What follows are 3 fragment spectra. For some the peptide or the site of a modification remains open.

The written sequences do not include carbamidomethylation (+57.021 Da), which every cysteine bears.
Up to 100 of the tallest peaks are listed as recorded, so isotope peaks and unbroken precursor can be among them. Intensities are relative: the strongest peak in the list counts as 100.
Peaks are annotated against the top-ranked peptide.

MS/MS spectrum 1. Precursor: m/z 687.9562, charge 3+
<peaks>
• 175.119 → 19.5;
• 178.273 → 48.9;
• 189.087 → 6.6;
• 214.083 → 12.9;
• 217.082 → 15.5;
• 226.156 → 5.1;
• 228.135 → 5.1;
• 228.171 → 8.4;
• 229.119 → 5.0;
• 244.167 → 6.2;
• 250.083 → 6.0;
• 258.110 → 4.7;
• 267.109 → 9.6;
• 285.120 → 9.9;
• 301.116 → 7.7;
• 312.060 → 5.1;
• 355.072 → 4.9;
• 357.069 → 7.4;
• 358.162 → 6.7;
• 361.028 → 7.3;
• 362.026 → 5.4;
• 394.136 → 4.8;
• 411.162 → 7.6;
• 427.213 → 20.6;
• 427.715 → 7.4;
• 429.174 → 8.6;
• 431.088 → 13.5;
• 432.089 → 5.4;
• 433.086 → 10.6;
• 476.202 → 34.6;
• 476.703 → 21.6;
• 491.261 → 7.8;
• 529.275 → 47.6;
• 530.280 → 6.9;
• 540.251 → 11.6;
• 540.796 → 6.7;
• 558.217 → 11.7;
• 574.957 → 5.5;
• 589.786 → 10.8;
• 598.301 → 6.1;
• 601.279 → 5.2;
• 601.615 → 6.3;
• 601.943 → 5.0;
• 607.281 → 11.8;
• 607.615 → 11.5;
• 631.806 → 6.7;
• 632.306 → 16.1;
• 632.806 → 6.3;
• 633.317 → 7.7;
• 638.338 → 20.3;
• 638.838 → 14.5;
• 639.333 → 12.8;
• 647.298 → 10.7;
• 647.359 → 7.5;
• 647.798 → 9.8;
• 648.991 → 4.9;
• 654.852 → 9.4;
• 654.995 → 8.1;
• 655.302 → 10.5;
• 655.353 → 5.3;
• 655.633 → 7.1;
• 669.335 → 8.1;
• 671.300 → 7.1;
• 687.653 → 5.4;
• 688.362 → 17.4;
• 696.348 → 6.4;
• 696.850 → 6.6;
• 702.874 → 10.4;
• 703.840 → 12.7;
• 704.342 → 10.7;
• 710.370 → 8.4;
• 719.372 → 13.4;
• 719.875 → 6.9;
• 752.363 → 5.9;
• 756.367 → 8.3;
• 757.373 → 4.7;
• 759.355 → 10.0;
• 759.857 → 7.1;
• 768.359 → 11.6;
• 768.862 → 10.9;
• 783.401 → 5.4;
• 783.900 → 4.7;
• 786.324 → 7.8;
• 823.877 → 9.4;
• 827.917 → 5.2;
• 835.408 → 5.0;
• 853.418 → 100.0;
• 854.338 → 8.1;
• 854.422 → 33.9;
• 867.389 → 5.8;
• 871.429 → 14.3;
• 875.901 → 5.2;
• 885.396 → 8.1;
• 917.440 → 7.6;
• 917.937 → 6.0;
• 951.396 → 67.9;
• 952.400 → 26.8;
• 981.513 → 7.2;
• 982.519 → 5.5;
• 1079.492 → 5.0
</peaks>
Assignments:
* 175.119 = y1
* 529.275 = y4
* 854.338 = y7
* 951.396 = y8
* 476.202 = y8++
* 1079.492 = y9
* 540.251 = y9++
* 589.786 = y10++
* 647.298 = y11++
* 703.840 = y12++
* 768.359 = y13++
* 875.901 = y15++
* 312.060 = b3
* 598.301 = y5-H3PO4
* 669.335 = y6-H3PO4
* 756.367 = y7-H3PO4
* 853.418 = y8-H3PO4
* 427.213 = y8-H3PO4++
* 981.513 = y9-H3PO4
* 491.261 = y9-H3PO4++
* 540.796 = y10-H3PO4++
* 654.852 = y12-H3PO4++
* 719.372 = y13-H3PO4++
* 759.355 = y13-H2O++
* 783.401 = y14-H3PO4++
* 823.877 = y14-NH3++
* 867.389 = y15-NH3++
* 214.083 = b3-H3PO4
* 301.116 = b4-H3PO4
* 429.174 = b5-H3PO4
* 558.217 = b6-H3PO4
* 671.300 = b7-H3PO4
* 786.324 = b8-H3PO4
* 885.396 = b9-H3PO4
* 655.302 = p-H3PO4+++
* 226.156 = internal-KP
* 228.171 = internal-VK
* 229.119 = internal-LD
* 258.110 = internal-QE
* 358.162 = internal-ELD
* 427.715 = y8-H3PO4++ iso1
* 476.703 = y8++ iso1
* 530.280 = y4 iso1
* 647.798 = y11++ iso1
* 655.353 = y12-H3PO4++ iso1
* 655.633 = p-H3PO4+++ iso1
* 704.342 = y12++ iso1
* 719.875 = y13-H3PO4++ iso1
* 757.373 = y7-H3PO4 iso1
* 759.857 = y13-H2O++ iso1
* 768.862 = y13++ iso1
* 783.900 = y14-H3PO4++ iso1
* 854.422 = y8-H3PO4 iso1
* 952.400 = y8 iso1
* 982.519 = y9-H3PO4 iso1
Proposed sequence: S(+79.97)GSSQELDVKPSAS(+79.97)PQER [0.60] or SGS(+79.97)SQELDVKPSAS(+79.97)PQER [0.40]

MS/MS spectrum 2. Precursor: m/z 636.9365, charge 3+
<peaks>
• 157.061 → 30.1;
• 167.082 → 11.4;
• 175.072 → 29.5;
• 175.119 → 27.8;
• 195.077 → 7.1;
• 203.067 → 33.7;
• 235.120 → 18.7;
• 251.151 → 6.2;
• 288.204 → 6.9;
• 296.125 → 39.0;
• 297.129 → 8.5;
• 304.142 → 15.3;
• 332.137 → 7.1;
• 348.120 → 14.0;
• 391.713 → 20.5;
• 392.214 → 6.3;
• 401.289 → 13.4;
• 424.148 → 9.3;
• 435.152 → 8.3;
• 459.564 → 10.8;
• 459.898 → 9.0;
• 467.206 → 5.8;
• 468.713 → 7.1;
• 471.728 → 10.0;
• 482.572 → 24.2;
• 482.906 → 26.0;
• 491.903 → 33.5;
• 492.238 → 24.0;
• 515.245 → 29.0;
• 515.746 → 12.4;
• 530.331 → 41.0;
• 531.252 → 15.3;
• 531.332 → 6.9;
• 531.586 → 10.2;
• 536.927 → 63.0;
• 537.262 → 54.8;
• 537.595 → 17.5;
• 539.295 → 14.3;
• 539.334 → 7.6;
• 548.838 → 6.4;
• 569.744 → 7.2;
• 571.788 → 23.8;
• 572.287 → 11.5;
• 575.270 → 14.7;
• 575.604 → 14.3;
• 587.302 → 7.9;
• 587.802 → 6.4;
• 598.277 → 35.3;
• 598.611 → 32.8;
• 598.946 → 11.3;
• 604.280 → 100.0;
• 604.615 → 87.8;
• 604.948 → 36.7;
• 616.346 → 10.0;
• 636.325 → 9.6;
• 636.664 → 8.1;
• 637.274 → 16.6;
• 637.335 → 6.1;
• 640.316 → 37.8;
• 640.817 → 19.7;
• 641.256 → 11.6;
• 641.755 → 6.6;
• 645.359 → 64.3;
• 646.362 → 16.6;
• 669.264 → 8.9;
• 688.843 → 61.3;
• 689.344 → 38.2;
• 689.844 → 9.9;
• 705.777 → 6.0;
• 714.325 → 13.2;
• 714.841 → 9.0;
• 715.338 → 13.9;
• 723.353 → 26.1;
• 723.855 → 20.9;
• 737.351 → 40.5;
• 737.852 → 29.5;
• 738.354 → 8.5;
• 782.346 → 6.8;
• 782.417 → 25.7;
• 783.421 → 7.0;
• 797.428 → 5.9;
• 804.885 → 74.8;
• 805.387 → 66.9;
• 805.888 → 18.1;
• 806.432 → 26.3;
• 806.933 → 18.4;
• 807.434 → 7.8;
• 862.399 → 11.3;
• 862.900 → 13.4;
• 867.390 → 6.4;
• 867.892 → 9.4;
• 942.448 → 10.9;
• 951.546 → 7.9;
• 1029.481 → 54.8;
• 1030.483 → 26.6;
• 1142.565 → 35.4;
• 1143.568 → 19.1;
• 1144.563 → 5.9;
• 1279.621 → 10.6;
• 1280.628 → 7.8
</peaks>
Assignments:
* 175.119 = y1
* 288.204 = y2
* 401.289 = y3
* 530.331 = y4
* 645.359 = y5
* 782.417 = y6
* 391.713 = y6++
* 942.448 = y7
* 471.728 = y7++
* 1029.481 = y8
* 515.245 = y8++
* 1142.565 = y9
* 571.788 = y9++
* 1279.621 = y10
* 640.316 = y10++
* 688.843 = y11++
* 203.067 = b2
* 723.353 = y12-H3PO4++
* 804.885 = y13-H3PO4++
* 862.399 = y14-H3PO4++
* 348.120 = b3-H2O
* 435.152 = b4-H3PO4
* 669.264 = b6-H3PO4
* 782.346 = b7-H3PO4
* 641.256 = b11-H3PO4++
* 705.777 = b12-H3PO4++
* 175.072 = a2
* 604.280 = p-H3PO4+++
* 235.120 = internal-PH
* 251.151 = internal-HI
* 392.214 = y6++ iso1
* 515.746 = y8++ iso1
* 531.332 = y4 iso1
* 572.287 = y9++ iso1
* 604.615 = p-H3PO4+++ iso1
* 604.948 = p-H3PO4+++ iso2
* 640.817 = y10++ iso1
* 641.755 = b11-H3PO4++ iso1
* 646.362 = y5 iso1
* 689.344 = y11++ iso1
* 689.844 = y11++ iso2
* 723.855 = y12-H3PO4++ iso1
* 783.421 = y6 iso1
* 805.387 = y13-H3PO4++ iso1
* 805.888 = y13-H3PO4++ iso2
* 862.900 = y14-H3PO4++ iso1
* 1030.483 = y8 iso1
* 1143.568 = y9 iso1
* 1144.563 = y9 iso2
* 1280.628 = y10 iso1
Proposed sequence: SDYS(+79.97)PHISCHDELLR [0.99]
Monoisotopic mass: 1907.7873 Da
Error: +0.2 ppm
Matched intensity: 60%

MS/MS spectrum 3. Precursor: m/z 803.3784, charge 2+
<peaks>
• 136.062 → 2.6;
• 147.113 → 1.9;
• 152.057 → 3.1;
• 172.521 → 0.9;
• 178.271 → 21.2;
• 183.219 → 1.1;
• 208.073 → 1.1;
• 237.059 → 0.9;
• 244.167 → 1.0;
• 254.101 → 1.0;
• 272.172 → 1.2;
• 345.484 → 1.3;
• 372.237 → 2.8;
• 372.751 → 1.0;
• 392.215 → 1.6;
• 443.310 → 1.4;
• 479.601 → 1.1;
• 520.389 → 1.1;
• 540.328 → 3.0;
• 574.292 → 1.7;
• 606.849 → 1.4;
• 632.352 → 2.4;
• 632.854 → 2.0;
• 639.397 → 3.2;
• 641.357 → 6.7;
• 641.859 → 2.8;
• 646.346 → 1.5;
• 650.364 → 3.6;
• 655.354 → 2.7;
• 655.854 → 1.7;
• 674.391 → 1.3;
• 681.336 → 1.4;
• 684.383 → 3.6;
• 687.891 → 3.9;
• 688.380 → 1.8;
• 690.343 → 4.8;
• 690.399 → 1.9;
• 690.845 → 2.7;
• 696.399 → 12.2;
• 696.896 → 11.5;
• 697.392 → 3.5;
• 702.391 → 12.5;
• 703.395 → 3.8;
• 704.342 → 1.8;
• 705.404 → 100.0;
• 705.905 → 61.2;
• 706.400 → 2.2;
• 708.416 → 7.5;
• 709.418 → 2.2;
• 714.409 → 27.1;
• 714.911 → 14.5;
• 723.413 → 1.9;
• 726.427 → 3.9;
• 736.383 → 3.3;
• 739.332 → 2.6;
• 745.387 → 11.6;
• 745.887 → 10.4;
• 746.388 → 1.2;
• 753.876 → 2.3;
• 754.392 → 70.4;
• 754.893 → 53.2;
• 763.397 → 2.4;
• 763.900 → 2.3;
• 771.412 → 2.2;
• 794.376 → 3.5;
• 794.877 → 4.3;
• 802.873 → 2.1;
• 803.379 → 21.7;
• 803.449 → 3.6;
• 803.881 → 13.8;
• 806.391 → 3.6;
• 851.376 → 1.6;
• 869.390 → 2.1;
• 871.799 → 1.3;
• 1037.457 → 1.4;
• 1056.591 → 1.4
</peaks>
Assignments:
* 147.113 = y1
* 392.215 = y4
* 702.391 = y7
* 869.390 = y8
* 739.332 = y13++
* 372.237 = b3
* 684.383 = y7-H2O
* 771.412 = y8-H3PO4
* 851.376 = y8-H2O
* 690.343 = y13-H3PO4++
* 540.328 = b5-H3PO4
* 639.397 = b6-H3PO4
* 806.391 = b7-H3PO4
* 681.336 = b13-H3PO4++
* 754.392 = p-H3PO4++
* 794.376 = p-H2O++
* 803.379 = p++
* 690.845 = y13-H3PO4++ iso1
* 703.395 = y7 iso1
* 754.893 = p-H3PO4++ iso1
* 794.877 = p-H2O++ iso1
* 803.881 = p++ iso1
Proposed sequence: KSRVS(+79.97)VS(+79.97)PGRTSGK [0.60] or KS(+79.97)RVSVS(+79.97)PGRTSGK [0.40]

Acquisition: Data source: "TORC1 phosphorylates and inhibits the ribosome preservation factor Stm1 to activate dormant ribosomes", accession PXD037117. Species in the dataset: Saccharomyces cerevisiae and Homo sapiens. MS used: Orbitrap Fusion Lumos.